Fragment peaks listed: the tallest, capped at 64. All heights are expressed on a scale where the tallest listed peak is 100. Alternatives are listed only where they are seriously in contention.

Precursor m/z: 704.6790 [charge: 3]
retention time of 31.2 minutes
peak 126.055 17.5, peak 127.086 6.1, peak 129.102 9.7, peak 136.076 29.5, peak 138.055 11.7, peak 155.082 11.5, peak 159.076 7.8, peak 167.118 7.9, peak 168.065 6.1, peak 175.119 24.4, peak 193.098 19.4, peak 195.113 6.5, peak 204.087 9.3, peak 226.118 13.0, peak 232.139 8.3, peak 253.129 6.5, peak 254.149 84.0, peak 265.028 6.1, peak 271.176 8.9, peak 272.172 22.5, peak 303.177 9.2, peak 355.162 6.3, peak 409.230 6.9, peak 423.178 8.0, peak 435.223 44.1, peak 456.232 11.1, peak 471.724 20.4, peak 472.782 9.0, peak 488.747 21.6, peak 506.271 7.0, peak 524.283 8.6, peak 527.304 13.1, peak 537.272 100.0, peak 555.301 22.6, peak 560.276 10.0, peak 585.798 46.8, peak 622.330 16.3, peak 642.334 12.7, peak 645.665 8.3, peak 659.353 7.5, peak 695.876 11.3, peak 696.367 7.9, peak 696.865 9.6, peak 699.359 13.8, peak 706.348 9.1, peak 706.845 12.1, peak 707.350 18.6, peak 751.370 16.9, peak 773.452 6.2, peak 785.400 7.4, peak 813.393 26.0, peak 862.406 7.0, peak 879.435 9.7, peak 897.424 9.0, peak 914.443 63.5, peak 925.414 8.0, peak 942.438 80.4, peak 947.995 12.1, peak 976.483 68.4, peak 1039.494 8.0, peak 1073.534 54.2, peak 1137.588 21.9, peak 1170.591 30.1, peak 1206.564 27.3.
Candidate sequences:
* RGQNVSGNEPPPQEYQVGR (99%)
Mods: none
Chemical formula: C88H138N30O31
Calculated mass: 2111.0144 Da
From protein: HECT-type E3 ubiquitin transferase (PTSG_12883, F2UMM9)
Organism: Salpingoeca rosetta
Order taken from the database: R1-N4, Y15-V17
What each peak is: 136.08 [Imm-Y], 167.12 [int(PP-CO)], 175.12 [y(1)], 195.11 [int(PP)], 226.12 [int(PQ)], 232.14 [y(2)], 355.16 [int(PQE)], 456.23 [b(4)], 471.72 [b(9)²⁺], 488.75 [y(8)²⁺], 527.30 [a(5)], 537.27 [y(9)²⁺], 555.30 [b(5)], 585.80 [y(10)²⁺], 622.33 [y(5)], 642.33 [b(6)], 699.36 [b(7)], 707.35 [y(12)²⁺], 751.37 [y(6)], 785.40 [a(8)], 813.39 [b(8)], 862.41 [y(7)-NH3], 879.44 [y(7)], 914.44 [a(9)], 925.41 [b(9)-NH3], 942.44 [b(9)], 976.48 [y(8)], 1039.49 [b(10)], 1073.53 [y(9)], 1170.59 [y(10)]

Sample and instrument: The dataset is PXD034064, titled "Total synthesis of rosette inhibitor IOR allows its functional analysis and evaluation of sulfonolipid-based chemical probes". Peptides were produced with trypsin as the protease.